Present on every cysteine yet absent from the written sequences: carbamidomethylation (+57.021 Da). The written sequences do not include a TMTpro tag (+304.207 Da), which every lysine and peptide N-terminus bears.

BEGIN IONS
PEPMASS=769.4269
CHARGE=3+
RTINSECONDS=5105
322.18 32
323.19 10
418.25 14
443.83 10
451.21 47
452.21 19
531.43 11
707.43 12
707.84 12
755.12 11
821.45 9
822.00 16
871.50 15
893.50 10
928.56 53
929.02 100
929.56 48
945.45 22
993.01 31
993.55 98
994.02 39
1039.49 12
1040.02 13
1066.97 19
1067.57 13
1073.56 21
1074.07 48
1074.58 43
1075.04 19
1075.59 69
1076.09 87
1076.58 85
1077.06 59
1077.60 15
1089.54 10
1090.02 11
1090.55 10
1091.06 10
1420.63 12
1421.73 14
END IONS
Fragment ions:
| m/z | ion |
|---|---|
| 322.18 | y(2)+ |
| 451.21 | y(3)+ |
| 893.50 | y(7)+ |
| 1420.63 | y(12)+ |
| 945.45 | y(16)++ |
| 418.25 | b(1)+ |
| 531.43 | b(2)+ |
| 443.83 | b(5)++ |
| 707.84 | b(10)++ |
| 821.45 | b(12)++ |
| 871.50 | b(13)++ |
| 929.02 | b(14)++ |
| 993.01 | b(15)++ |
| 1066.97 | b(16)++ |
| 452.21 | y(3)+ M+1 |
Best hit: LIAQRPSLTEEVVDEFR
Match probability: 0.99
Modified residues: only the fixed ones
Elemental formula: C96[13C]7H169N25[15N]2O32
Theoretical neutral mass: 2305.2603 Da
Protein: DNA-directed RNA polymerase subunit alpha (rpoA, A0A291QDG2)
Position in protein: 2-18

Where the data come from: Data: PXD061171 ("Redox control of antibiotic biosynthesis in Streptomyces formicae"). Sample origin: Streptomyces formicae. Peptides were generated by digestion with trypsin. Peptides were fragmented with CID and the spectra were recorded on Orbitrap Eclipse. The fragment scans are low resolution (about ±0.5 m/z).